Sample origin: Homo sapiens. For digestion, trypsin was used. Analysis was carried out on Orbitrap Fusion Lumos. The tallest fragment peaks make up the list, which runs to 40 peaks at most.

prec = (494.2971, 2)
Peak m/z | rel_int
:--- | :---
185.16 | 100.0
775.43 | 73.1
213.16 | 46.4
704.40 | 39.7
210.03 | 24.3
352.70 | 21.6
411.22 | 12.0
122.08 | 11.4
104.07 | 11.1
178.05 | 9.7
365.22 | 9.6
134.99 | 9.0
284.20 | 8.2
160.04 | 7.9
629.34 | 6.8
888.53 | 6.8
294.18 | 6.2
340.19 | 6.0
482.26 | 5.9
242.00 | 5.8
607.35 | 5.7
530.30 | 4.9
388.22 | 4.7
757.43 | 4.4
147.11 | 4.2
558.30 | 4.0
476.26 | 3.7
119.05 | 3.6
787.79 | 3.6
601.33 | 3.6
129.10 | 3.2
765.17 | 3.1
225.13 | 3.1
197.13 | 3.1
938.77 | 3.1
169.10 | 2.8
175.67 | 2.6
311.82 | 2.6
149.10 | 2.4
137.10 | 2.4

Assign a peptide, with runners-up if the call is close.
VIAPLEAFK
Assignment confidence: 99%
Competing matches: -

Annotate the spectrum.
y1-H2O (129.10); y1 (147.11); int AP (169.10); a2 (185.16); b2 (213.16); b3 (284.20); y2 (294.18); int PLE (340.19); y6^2 (352.70); y3 (365.22); y7^2 (388.22); int APLE (411.22); int PLEAF (558.30); y5 (607.35); y6 (704.40); y7 (775.43)

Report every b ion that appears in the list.
b2 and b3.

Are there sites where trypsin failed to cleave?
None.

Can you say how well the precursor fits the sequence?
The mass error is -0.4 ppm, as the calculated m/z is 494.2973.